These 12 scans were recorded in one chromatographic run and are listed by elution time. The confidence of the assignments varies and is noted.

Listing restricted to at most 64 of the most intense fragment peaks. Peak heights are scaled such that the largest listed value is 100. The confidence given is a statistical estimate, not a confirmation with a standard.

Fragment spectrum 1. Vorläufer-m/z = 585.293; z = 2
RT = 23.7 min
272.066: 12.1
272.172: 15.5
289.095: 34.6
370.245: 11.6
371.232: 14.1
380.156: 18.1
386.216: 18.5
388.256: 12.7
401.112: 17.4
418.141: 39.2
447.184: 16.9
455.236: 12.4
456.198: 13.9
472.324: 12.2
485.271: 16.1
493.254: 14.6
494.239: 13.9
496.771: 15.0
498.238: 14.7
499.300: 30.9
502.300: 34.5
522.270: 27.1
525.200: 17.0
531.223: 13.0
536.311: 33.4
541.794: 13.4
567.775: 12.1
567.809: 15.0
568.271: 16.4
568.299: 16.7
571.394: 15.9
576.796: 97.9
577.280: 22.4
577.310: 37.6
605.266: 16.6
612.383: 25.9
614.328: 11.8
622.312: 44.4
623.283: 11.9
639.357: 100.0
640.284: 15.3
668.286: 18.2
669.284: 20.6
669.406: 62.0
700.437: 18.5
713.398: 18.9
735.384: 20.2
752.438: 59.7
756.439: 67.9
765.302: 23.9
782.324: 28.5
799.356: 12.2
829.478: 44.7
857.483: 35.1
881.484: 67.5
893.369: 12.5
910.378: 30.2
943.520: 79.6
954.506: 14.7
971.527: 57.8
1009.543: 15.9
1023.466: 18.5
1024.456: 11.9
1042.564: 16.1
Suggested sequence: C(+57.02)QELHNQLK (confidence 99%)
Chemical formula: C48H80N16O16S | Backbone bonds with an ion: 8 of 8
Fragment annotation: b2-17 = 272.066, b2 = 289.095, y3-18 = 370.245, y3-17 = 371.232, y3 = 388.256, b3-17 = 401.112, b3 = 418.141, b7-17^2+ = 447.184, y4-17 = 485.271, int. LHNQ = 493.254, int. ELHN = 494.239, y4 = 502.300, b4 = 531.223, y5 = 639.357, a5 = 640.284, b5 = 668.286, y6 = 752.438, b6-17 = 765.302, b6 = 782.324, y7 = 881.484, b7-17 = 893.369, b7 = 910.378, y8 = 1009.543, b8 = 1023.466

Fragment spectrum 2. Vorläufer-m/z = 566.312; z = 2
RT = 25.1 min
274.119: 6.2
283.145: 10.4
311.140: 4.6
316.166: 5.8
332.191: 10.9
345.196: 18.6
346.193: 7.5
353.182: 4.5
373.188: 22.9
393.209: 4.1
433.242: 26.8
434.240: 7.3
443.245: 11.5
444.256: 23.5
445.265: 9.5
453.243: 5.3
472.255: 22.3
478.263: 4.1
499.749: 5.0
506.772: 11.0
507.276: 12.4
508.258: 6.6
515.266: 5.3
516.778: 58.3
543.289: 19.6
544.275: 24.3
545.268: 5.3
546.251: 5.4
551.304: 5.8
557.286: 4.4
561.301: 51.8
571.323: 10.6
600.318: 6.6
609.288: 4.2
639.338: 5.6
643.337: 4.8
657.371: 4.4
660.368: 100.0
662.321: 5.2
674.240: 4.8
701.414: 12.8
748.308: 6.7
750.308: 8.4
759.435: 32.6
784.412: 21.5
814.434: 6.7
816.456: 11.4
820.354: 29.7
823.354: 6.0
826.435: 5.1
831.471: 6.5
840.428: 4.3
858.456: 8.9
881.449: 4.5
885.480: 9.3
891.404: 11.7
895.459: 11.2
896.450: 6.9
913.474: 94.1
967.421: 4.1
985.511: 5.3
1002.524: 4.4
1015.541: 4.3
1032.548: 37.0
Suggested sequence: VFS(-18.01)GVVQTGQK (confidence 90%)
Chemical formula: C51H82N14O15 | Backbone bonds with an ion: 9 of 10
Fragment annotation: int. FS(-18.01)G = 274.119, b3 = 316.166, y3 = 332.191, b4 = 373.188, y4 = 433.242, y9-18^2+ = 434.240, y9^2+ = 443.245, b5 = 472.255, y10-17^2+ = 508.258, y10^2+ = 516.778, y5-18 = 543.289, y5-17 = 544.275, y5 = 561.301, b6 = 571.323, y6-17 = 643.337, y6 = 660.368, y7 = 759.435, y8 = 816.456, b9-17 = 840.428, y9 = 885.480, b10 = 985.511, y10 = 1032.548

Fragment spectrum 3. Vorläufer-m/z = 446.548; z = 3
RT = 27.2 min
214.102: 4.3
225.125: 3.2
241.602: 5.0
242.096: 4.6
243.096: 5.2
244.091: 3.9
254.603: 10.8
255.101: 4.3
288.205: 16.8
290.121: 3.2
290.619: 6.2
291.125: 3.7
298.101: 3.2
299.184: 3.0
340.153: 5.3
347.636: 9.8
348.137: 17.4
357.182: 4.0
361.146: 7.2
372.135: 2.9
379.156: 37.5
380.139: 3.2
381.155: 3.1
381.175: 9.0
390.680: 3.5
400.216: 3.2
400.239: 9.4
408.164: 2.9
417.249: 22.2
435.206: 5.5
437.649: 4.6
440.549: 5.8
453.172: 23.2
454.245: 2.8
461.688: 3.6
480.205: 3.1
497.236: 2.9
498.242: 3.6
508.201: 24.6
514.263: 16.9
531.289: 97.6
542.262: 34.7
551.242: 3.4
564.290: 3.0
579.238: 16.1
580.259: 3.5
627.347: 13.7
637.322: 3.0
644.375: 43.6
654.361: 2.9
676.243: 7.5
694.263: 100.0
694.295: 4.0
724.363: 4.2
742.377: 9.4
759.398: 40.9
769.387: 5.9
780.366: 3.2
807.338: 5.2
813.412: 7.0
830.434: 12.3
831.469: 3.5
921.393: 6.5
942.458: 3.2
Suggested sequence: QMHE(-18.01)ADLNELR (confidence 80%)
Fragment annotation: b2-18 = 242.096, int. NE = 244.091, b4^2+ = 254.603, y2 = 288.205, b5^2+ = 290.121, b6^2+ = 347.636, b3-18 = 379.156, b3-17 = 380.139, y3-17 = 400.216, y3 = 417.249, parent-18^3+ = 440.549, a4 = 480.205, b4 = 508.201, y4-17 = 514.263, y4 = 531.289, a5 = 551.242, b5 = 579.238, y5-17 = 627.347, y5 = 644.375, b6-18 = 676.243, b6 = 694.263, y6-17 = 742.377, y6 = 759.398, b7 = 807.338, y7-17 = 813.412, y7 = 830.434, b8 = 921.393

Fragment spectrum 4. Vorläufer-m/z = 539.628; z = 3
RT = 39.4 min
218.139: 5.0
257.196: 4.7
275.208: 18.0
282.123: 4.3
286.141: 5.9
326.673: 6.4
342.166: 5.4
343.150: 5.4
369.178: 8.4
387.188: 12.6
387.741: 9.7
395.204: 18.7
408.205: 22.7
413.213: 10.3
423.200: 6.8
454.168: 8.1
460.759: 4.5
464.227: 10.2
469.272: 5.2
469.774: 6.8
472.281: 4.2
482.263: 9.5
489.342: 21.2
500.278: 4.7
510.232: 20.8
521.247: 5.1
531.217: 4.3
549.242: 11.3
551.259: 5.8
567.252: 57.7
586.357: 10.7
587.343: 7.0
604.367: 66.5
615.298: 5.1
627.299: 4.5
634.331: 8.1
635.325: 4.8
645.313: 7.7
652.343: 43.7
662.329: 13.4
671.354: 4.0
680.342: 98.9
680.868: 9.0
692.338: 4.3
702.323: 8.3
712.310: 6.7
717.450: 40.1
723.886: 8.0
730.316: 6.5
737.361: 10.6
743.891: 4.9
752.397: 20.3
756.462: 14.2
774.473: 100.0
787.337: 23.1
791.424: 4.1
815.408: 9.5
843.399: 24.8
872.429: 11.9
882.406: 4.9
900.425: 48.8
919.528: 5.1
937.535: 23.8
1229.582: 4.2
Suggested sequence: LGSHN(+0.98)GLYGLDTIKK (confidence 98%)
Chemical formula: C72H117N19O23 | Backbone bonds with an ion: 12 of 14
Fragment annotation: y2-18 = 257.196, y2 = 275.208, int. GSH = 282.123, int. N(+0.98)GL = 286.141, int. GLDT = 387.188, y7^2+ = 387.741, b4 = 395.204, int. HN(+0.98)GL = 423.200, y8-17^2+ = 460.759, y8^2+ = 469.272, y4 = 489.342, b5 = 510.232, b6-18 = 549.242, b6 = 567.252, y5-18 = 586.357, y5-17 = 587.343, y5 = 604.367, b12^2+ = 615.298, a7 = 652.343, b7-18 = 662.329, y12-18^2+ = 671.354, b7 = 680.342, y6 = 717.450, y13^2+ = 723.886, y14-17^2+ = 743.891, y14^2+ = 752.397, y7-18 = 756.462, y7 = 774.473, a8 = 815.408, b8 = 843.399, a9 = 872.429, b9-18 = 882.406, b9 = 900.425, y8-18 = 919.528, y8 = 937.535, b12 = 1229.582

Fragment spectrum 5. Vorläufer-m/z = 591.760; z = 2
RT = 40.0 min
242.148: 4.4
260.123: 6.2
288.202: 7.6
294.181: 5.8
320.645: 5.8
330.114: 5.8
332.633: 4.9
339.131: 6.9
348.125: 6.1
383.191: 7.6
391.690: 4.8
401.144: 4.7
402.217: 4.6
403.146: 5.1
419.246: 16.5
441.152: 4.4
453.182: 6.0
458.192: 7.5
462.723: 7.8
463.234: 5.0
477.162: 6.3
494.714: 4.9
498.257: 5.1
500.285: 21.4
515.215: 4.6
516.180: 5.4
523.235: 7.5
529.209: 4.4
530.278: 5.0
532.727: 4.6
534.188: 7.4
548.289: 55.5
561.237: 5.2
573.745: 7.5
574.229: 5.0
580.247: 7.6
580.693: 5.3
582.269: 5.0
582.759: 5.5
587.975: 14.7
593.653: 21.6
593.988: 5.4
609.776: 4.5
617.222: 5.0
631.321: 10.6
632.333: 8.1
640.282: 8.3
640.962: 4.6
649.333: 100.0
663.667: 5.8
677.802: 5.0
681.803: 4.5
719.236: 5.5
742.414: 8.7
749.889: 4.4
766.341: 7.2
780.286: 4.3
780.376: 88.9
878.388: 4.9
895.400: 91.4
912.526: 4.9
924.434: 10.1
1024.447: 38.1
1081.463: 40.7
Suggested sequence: SAT(+27.99)DMETIMR (confidence 45%); else SAT(+27.99)DMETLMR (confidence 45%)
Fragment annotation for the leading candidate: a3 = 260.123, y3-17 = 402.217, b4 = 403.146, y3 = 419.246, int. DMET = 477.162, b5-18 = 516.180, b5 = 534.188, parent-18^2+ = 582.759, y5-18 = 631.321, y5 = 649.333, y6 = 780.376, y7-17 = 878.388, y7 = 895.400, y8 = 1024.447

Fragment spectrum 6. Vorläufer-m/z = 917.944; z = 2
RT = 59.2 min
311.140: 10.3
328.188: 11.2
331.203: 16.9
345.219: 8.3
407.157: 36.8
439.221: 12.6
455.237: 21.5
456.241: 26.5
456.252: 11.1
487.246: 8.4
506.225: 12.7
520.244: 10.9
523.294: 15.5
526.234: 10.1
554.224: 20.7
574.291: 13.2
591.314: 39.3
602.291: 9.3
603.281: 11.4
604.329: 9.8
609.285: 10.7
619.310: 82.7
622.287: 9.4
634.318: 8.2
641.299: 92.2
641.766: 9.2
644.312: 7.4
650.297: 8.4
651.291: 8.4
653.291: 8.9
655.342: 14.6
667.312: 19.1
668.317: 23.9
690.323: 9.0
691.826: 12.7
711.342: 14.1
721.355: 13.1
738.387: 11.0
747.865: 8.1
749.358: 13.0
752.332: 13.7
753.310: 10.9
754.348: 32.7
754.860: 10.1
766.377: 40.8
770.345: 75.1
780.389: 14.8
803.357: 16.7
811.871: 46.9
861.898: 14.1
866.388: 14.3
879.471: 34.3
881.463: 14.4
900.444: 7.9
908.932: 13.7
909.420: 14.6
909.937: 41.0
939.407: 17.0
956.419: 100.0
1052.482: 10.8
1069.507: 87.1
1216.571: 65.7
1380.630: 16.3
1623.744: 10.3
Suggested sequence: LVN(+0.98)QYFLWEGEHNGK (confidence 98%)
Chemical formula: C85H119N21O25 | Backbone bonds with an ion: 9 of 14
Fragment annotation: int. YF = 311.140, b3 = 328.188, int. N(+0.98)QY = 407.157, b4-17 = 439.221, y4 = 455.237, b4 = 456.241, int. VN(+0.98)QY = 506.225, int. N(+0.98)QYF = 554.224, a5 = 591.314, b5-17 = 602.291, b5 = 619.310, y6 = 641.299, y11^2+ = 690.323, a6 = 738.387, b6-17 = 749.358, y7-18 = 752.332, y7-17 = 753.310, y12^2+ = 754.348, b6 = 766.377, y7 = 770.345, y13-17^2+ = 803.357, y13^2+ = 811.871, b7 = 879.471, parent-18^2+ = 908.932, parent-17^2+ = 909.420, y8-17 = 939.407, y8 = 956.419, y9-17 = 1052.482, y9 = 1069.507, y10 = 1216.571, b11 = 1380.630

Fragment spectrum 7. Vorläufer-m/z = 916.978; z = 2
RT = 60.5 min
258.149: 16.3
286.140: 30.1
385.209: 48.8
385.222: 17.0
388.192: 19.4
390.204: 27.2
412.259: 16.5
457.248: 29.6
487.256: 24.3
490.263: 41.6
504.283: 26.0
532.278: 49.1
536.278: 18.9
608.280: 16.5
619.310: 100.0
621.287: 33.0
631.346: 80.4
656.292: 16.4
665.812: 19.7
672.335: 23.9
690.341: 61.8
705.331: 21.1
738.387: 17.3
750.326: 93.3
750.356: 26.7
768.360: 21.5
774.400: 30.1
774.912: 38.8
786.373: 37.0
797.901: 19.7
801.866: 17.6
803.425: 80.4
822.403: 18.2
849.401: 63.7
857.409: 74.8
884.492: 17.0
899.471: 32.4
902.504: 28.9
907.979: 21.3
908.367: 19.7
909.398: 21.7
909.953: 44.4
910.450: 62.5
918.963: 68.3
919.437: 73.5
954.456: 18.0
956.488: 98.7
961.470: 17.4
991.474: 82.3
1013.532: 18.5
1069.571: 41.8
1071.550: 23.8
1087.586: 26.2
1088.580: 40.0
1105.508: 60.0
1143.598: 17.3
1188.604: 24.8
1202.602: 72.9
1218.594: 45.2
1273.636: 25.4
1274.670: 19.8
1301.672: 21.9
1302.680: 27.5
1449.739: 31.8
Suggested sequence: GEVVFVDGQVLAE(+14.02)QGSGK (confidence 35%); else GEVVFVDGQVLAEQGSGK(+14.02) (confidence 15%)
Fragment annotation for the leading candidate: a3 = 258.149, b3 = 286.140, b4 = 385.209, int. QVLA = 412.259, a5 = 504.283, b5 = 532.278, y6 = 619.310, b6 = 631.346, y7-18 = 672.335, y7 = 690.341, y15^2+ = 774.400, y8 = 803.425, y9-18 = 884.492, y9 = 902.504, parent-18^2+ = 907.979, y10-17 = 1013.532, y11-18 = 1069.571, y11 = 1087.586, b11 = 1143.598, y12 = 1202.602, y13 = 1301.672, y13 iso1 = 1302.680

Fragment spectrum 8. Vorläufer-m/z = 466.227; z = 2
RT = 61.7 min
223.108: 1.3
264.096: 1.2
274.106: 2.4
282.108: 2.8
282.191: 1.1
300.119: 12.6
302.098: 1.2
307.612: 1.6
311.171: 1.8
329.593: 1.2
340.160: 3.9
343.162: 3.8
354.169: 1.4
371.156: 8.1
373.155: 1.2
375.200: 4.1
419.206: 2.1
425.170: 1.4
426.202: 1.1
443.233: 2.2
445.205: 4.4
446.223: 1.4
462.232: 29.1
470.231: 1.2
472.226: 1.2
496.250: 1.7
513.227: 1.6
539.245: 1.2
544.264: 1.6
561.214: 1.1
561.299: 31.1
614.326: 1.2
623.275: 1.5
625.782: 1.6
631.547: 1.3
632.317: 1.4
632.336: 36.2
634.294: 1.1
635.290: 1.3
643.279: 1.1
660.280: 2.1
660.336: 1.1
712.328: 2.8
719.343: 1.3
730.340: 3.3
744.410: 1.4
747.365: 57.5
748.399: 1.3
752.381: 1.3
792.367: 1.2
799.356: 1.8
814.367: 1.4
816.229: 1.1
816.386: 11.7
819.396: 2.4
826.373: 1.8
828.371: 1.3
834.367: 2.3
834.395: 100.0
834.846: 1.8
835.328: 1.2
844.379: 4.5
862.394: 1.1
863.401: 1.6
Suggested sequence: PSDAVSAER (confidence 99%)
Chemical formula: C37H62N12O16 | Backbone bonds with an ion: 6 of 8
Fragment annotation: y4-17^2+ = 223.108, int. SDA = 274.106, b3-18 = 282.108, b3 = 300.119, a4 = 343.162, b4 = 371.156, y3 = 375.200, y4-17 = 445.205, y4 = 462.232, b6-18 = 539.245, y5 = 561.299, y6-18 = 614.326, y6 = 632.336, y7-17 = 730.340, y7 = 747.365, y8-18 = 816.386, y8 = 834.395

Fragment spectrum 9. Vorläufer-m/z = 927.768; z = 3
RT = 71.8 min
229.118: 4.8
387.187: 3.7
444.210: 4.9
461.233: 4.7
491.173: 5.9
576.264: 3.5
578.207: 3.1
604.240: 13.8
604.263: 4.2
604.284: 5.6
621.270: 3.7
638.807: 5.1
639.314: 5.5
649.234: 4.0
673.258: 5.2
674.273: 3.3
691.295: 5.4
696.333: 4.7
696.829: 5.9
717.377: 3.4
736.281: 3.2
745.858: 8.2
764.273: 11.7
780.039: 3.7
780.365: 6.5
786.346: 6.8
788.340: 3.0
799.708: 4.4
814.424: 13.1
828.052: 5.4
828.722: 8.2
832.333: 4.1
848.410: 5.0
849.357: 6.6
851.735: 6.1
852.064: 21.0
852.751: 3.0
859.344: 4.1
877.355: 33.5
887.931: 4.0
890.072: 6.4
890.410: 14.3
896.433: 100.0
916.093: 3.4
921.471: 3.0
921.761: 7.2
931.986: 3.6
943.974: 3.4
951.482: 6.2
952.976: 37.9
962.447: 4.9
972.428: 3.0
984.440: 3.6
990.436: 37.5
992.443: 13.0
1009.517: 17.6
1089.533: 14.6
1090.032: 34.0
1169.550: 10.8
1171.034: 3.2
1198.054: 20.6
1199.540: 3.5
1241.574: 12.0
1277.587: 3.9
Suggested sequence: IDASGC(+57.02)C(+57.02)ILPGFVDAH(+15.99)THPIWAGDR (confidence 65%)
Fragment annotation: b2 = 229.118, b4 = 387.187, b5 = 444.210, int. GC(+57.02)C(+57.02)I = 491.173, b6 = 604.240, y5 = 604.284, y11^2+ = 638.807, y11^2+ iso1 = 639.314, y12^2+ = 696.333, y12^2+ iso1 = 696.829, y6 = 717.377, a7 = 736.281, y13^2+ = 745.858, b7 = 764.273, y7 = 814.424, y22^3+ = 828.052, a8 = 849.357, y23^3+ = 851.735, b8-18 = 859.344, b8 = 877.355, y24^3+ = 890.072, y24^3+ iso1 = 890.410, y16^2+ = 896.433, parent-18^3+ = 921.761, y17-18^2+ = 943.974, y8 = 951.482, y17^2+ = 952.976, a9 = 962.447, b9-18 = 972.428, b18^2+ = 984.440, b9 = 990.436, y18^2+ = 1009.517, y19^2+ = 1089.533, y19^2+ iso1 = 1090.032, y20^2+ = 1169.550, y21^2+ = 1198.054, y22^2+ = 1241.574

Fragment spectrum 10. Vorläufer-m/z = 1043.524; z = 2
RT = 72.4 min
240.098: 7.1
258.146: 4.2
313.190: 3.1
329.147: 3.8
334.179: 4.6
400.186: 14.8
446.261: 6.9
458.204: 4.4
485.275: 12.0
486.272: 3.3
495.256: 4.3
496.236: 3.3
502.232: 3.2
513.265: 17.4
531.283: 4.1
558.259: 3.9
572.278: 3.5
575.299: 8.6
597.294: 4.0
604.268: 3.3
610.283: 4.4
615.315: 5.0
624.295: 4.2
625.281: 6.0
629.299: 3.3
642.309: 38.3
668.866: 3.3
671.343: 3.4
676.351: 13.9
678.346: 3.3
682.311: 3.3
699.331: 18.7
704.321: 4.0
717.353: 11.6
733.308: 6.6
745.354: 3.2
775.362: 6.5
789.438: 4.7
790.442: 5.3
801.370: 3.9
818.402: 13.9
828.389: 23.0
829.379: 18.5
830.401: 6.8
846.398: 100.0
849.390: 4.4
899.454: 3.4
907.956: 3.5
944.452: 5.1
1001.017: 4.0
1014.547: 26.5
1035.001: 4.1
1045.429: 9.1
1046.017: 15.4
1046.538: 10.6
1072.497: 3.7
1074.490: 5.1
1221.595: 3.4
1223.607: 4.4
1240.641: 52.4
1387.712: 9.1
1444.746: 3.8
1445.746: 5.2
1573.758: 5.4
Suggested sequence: unidentified

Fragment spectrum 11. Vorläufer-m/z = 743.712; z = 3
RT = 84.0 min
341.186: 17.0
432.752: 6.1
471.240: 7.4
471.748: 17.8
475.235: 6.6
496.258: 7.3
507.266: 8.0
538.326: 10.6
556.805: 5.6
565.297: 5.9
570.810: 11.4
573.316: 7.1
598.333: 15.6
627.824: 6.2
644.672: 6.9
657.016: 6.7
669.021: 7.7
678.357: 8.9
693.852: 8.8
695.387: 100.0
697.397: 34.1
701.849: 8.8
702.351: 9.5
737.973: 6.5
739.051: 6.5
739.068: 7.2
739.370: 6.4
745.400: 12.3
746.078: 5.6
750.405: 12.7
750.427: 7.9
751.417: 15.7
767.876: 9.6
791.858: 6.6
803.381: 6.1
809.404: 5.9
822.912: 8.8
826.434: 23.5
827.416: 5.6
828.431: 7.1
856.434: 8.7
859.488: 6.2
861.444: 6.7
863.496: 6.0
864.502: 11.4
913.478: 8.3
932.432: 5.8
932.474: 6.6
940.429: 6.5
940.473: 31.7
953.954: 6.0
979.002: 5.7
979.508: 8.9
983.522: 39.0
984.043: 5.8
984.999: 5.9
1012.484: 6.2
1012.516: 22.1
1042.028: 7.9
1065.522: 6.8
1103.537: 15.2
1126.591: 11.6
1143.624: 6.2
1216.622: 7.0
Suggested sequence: FDPDKPQIAIYNMPFIYR at M+1 (confidence 20%); else FDPDKPQLAIYNMPFLYR at M+1 (confidence 20%); else FDPDKPQIAIYNMPFLYR at M+1 (confidence 20%); else FDPDKPQLALYNMPFLYR at M+1 (confidence 20%)
Fragment annotation for the leading candidate: b8^2+ = 471.240, y4 = 598.333, y5-17 = 678.357, y5 = 695.387, b12^2+ = 701.849, b12^2+ iso1 = 702.351, y6-17 = 809.404, y6 = 826.434, y7 = 940.473, y16^2+ = 983.522, b9 = 1012.516, y8 = 1103.537, y9 = 1216.622

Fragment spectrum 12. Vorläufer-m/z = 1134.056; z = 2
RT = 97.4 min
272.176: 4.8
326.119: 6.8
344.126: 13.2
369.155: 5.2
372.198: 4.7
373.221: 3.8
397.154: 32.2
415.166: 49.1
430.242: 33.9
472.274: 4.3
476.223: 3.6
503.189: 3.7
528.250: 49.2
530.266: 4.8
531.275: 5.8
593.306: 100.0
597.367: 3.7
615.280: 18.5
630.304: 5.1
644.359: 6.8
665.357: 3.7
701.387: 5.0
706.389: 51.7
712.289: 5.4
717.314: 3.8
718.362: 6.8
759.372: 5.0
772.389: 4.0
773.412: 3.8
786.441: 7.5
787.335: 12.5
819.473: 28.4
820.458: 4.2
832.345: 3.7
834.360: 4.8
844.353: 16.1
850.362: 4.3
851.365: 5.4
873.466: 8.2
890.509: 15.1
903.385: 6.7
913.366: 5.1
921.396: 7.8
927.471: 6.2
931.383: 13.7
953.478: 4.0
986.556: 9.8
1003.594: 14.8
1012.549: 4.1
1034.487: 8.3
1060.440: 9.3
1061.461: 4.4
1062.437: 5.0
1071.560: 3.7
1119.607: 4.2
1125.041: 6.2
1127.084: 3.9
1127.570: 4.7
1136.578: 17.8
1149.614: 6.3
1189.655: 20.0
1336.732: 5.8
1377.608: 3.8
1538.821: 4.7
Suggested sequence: C(+39.99)VTAISDGGSFGELALIYGTPR (confidence 70%)
Fragment annotation: y2 = 272.176, b3-18 = 326.119, b3 = 344.126, y3 = 373.221, b4-18 = 397.154, b4 = 415.166, y4 = 430.242, b5 = 528.250, y5 = 593.306, b6 = 615.280, y6 = 706.389, b7-18 = 712.289, b8 = 787.335, y7 = 819.473, b9 = 844.353, y8 = 890.509, a10 = 903.385, b10-18 = 913.366, b10 = 931.383, y19-18^2+ = 953.478, y9-17 = 986.556, y9 = 1003.594, b11-18 = 1060.440, parent-18^2+ = 1125.041, y11 = 1189.655, y12 = 1336.732, b14 = 1377.608

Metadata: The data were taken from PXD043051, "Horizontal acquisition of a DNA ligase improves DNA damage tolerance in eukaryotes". This one is from Adineta vaga. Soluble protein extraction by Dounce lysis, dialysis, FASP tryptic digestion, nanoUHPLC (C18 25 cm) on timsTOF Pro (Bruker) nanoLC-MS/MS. Experimental condition: material: whole animal soluble protein extract. enzyme=trypsin. Acquisition instrument: timsTOF Pro.